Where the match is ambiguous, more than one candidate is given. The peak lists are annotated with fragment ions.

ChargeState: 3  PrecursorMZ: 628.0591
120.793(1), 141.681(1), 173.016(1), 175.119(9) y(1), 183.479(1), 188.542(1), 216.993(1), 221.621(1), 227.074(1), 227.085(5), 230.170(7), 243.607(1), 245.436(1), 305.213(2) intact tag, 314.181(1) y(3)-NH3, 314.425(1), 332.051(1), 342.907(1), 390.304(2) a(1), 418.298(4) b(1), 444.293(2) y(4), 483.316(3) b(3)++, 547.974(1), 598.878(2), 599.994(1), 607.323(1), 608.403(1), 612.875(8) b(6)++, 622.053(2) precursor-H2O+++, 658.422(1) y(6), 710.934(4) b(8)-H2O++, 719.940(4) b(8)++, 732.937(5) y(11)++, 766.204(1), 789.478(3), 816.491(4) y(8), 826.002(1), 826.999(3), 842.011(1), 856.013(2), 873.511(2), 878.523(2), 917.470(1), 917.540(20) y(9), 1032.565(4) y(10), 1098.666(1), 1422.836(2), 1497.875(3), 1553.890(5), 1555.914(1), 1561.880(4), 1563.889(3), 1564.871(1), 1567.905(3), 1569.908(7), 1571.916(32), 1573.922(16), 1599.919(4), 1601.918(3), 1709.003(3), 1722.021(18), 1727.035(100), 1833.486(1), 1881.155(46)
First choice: [TMTpro]-IK[TMTpro]DTGTITLGVR
Conf.: very high, 99%
Other contenders: none in contention
Modified residues: a TMTpro tag on the N-terminus and a TMTpro tag on K2
Molecular formula: C71[13C]14H150N18[15N]4O24
Calculated monoisotopic mass: 1881.1544 Da
Mass error: +0.5 ppm
Share of listed intensity explained: 20%
Cleavages seen: 7 of 11
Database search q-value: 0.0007
Precursor neutral mass: 1881.155 Da
Residues the ladder does not order: G5-T6, I7-T8, L9-V11

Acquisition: The peptides result from digestion with trypsin. The instrument used was Orbitrap Exploris 480. The peak lists were processed by MaxQuant, which moves fragments of known charge to their 1+ m/z.